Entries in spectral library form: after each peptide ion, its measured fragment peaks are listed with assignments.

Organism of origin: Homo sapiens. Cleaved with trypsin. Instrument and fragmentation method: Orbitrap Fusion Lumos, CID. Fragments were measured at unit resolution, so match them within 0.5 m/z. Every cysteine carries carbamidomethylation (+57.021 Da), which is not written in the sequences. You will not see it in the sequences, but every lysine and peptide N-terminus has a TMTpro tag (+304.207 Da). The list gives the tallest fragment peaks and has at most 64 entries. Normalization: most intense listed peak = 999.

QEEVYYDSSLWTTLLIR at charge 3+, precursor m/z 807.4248
| 288.3 | 152 | y2
| 401.3 | 315 | y3
| 451.4 | 424 |
| 477.3 | 132 |
| 508.4 | 96 | y8++
| 514.4 | 297 | y4
| 515.3 | 79 | y4 isotope
| 558.7 | 130 |
| 615.5 | 315 | y5
| 616.5 | 251 |
| 637.5 | 217 |
| 659.8 | 217 | b8++
| 660.4 | 127 |
| 685.3 | 294 |
| 685.9 | 165 |
| 692.5 | 151 |
| 694.4 | 371 | b9-H2O++
| 695.0 | 144 |
| 704.5 | 86 |
| 716.5 | 384 | y6
| 717.5 | 123 | y6 isotope
| 742.1 | 89 |
| 750.9 | 704 | b10-H2O++
| 751.4 | 500 |
| 757.4 | 81 |
| 759.8 | 130 |
| 760.4 | 76 |
| 762.2 | 80 |
| 763.5 | 82 |
| 772.4 | 129 | b4-H2O
| 779.4 | 152 |
| 786.3 | 175 |
| 789.5 | 420 |
| 790.4 | 419 |
| 795.3 | 128 |
| 795.9 | 298 |
| 839.7 | 84 |
| 852.9 | 303 | b11++
| 853.5 | 258 |
| 884.5 | 118 |
| 888.3 | 87 |
| 902.6 | 859 | y7
| 903.6 | 766 |
| 904.5 | 90 |
| 926.6 | 148 |
| 935.9 | 151 |
| 936.6 | 141 |
| 945.0 | 341 | b13-H2O++
| 945.5 | 323 |
| 953.6 | 233 | b5
| 954.5 | 90 | b5 isotope
| 1001.5 | 777 | b14-H2O++
| 1002.1 | 999 |
| 1010.5 | 126 | b14++
| 1011.0 | 138 |
| 1015.6 | 157 | y8
| 1016.6 | 78 | y8 isotope
| 1067.0 | 671 | b15++
| 1067.6 | 719 |
| 1068.2 | 118 |
| 1116.6 | 82 | b6
| 1123.6 | 591 |
| 1124.1 | 779 | b16++
| 1124.6 | 189 |
ID confidence: almost certain

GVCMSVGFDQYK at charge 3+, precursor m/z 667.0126
| 429.1 | 61 |
| 450.3 | 59 |
| 451.3 | 647 | y1
| 452.3 | 97 | y1 isotope
| 460.7 | 47 |
| 498.3 | 134 | b7++
| 498.7 | 59 |
| 502.8 | 44 |
| 531.3 | 81 | y6++
| 552.4 | 95 |
| 571.8 | 149 | b8++ or y7-H2O++
| 572.3 | 79 |
| 600.8 | 87 |
| 601.3 | 44 |
| 614.3 | 186 | y2
| 615.3 | 84 | y2 isotope
| 617.3 | 66 |
| 619.1 | 45 |
| 634.8 | 49 |
| 638.6 | 82 |
| 641.1 | 63 |
| 641.4 | 46 |
| 646.2 | 149 |
| 647.4 | 72 |
| 649.3 | 54 |
| 649.7 | 69 |
| 650.3 | 78 |
| 652.7 | 51 |
| 654.9 | 149 |
| 655.2 | 104 |
| 655.7 | 54 |
| 657.4 | 66 |
| 657.8 | 135 |
| 658.5 | 75 |
| 693.3 | 57 | b10++
| 742.4 | 77 | y3
| 743.3 | 64 |
| 752.4 | 68 | b4
| 765.8 | 51 |
| 774.3 | 61 |
| 775.1 | 999 | b11++
| 776.4 | 45 |
| 780.4 | 51 |
| 781.5 | 65 |
| 790.0 | 75 |
| 793.5 | 121 |
| 794.0 | 99 |
| 794.5 | 47 |
| 801.5 | 43 |
| 803.6 | 43 |
| 834.0 | 69 |
| 834.4 | 59 |
| 835.1 | 42 |
| 836.3 | 49 |
| 839.2 | 64 |
| 840.3 | 59 |
| 857.4 | 57 | y4
| 919.5 | 51 |
| 919.9 | 74 |
| 921.1 | 88 |
| 923.2 | 51 |
| 938.4 | 170 | b6
| 995.5 | 87 | b7
| 1172.6 | 45 |
ID confidence: almost certain

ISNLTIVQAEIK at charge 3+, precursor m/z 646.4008
| 450.3 | 51 |
| 451.3 | 962 | y1
| 451.8 | 51 |
| 452.4 | 133 |
| 464.9 | 150 |
| 473.8 | 81 | b6++
| 503.2 | 71 |
| 503.8 | 159 |
| 521.3 | 73 |
| 521.9 | 121 |
| 523.4 | 249 | b7++
| 523.9 | 59 |
| 535.3 | 314 |
| 535.9 | 571 |
| 539.3 | 50 |
| 564.5 | 401 | y2
| 565.4 | 65 | y2 isotope
| 579.4 | 61 |
| 580.4 | 124 |
| 587.3 | 210 | b8++
| 591.8 | 780 |
| 597.8 | 718 |
| 600.8 | 250 |
| 601.4 | 419 | b3-H2O
| 617.4 | 100 |
| 618.4 | 200 |
| 622.9 | 591 | b9++
| 623.5 | 276 |
| 636.3 | 130 |
| 636.9 | 269 |
| 660.8 | 80 |
| 661.4 | 147 |
| 666.4 | 154 |
| 667.4 | 232 |
| 671.4 | 76 |
| 679.8 | 80 |
| 680.4 | 88 |
| 687.6 | 999 | b10++
| 693.5 | 236 | y3
| 694.5 | 73 | y3 isotope
| 730.5 | 62 |
| 731.4 | 85 |
| 737.5 | 286 |
| 738.5 | 509 |
| 743.4 | 57 |
| 743.9 | 786 | b11++
| 744.5 | 547 |
| 764.5 | 110 | y4
| 861.5 | 50 |
| 862.5 | 81 |
| 868.5 | 142 |
| 869.5 | 247 |
| 889.5 | 93 |
| 890.0 | 135 |
| 890.5 | 54 |
| 890.9 | 71 |
| 891.5 | 93 |
| 892.0 | 114 |
| 892.6 | 165 | y5
| 932.5 | 178 |
| 933.5 | 354 |
| 946.6 | 155 | b6
| 1045.6 | 164 | b7
| 1046.6 | 59 | b7 isotope
ID confidence: almost certain

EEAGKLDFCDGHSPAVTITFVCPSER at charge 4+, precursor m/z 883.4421
| 380.3 | 263 |
| 473.4 | 361 |
| 554.8 | 381 | y9++
| 604.3 | 316 |
| 622.4 | 193 |
| 647.4 | 162 |
| 648.0 | 405 |
| 648.5 | 158 |
| 656.7 | 160 |
| 657.1 | 254 |
| 670.5 | 149 |
| 670.8 | 152 |
| 676.4 | 485 | b7++
| 676.9 | 301 |
| 680.0 | 250 |
| 685.8 | 999 | b13+++
| 686.4 | 541 |
| 741.7 | 173 |
| 742.3 | 280 |
| 747.3 | 247 | y6
| 759.6 | 266 |
| 765.6 | 169 |
| 769.0 | 149 |
| 775.1 | 941 | b16+++
| 795.5 | 153 |
| 802.4 | 488 |
| 803.0 | 681 |
| 808.9 | 211 |
| 840.5 | 697 |
| 852.0 | 141 |
| 862.8 | 498 |
| 873.8 | 143 |
| 874.3 | 180 |
| 894.4 | 486 | y7
| 895.4 | 158 | y7 isotope
| 923.0 | 203 |
| 923.5 | 225 |
| 924.4 | 179 |
| 928.9 | 197 |
| 929.4 | 149 |
| 962.3 | 257 |
| 962.7 | 208 |
| 984.4 | 209 | b12++ or y24-H2O+++
| 985.4 | 167 |
| 995.5 | 709 | y8
| 996.4 | 356 | y8 isotope
| 1021.6 | 139 |
| 1027.9 | 178 |
| 1028.4 | 142 | b13++
| 1028.9 | 226 |
| 1082.6 | 144 |
| 1108.6 | 196 | y9
| 1109.6 | 190 |
| 1124.7 | 203 |
| 1126.4 | 149 |
| 1209.6 | 346 | y10
| 1210.6 | 185 | y10 isotope
| 1238.5 | 208 |
| 1257.5 | 196 |
| 1379.6 | 155 | y12
| 1443.6 | 481 |
| 1476.8 | 288 | y13
| 1477.7 | 354 |
| 1478.7 | 194 |
ID confidence: almost certain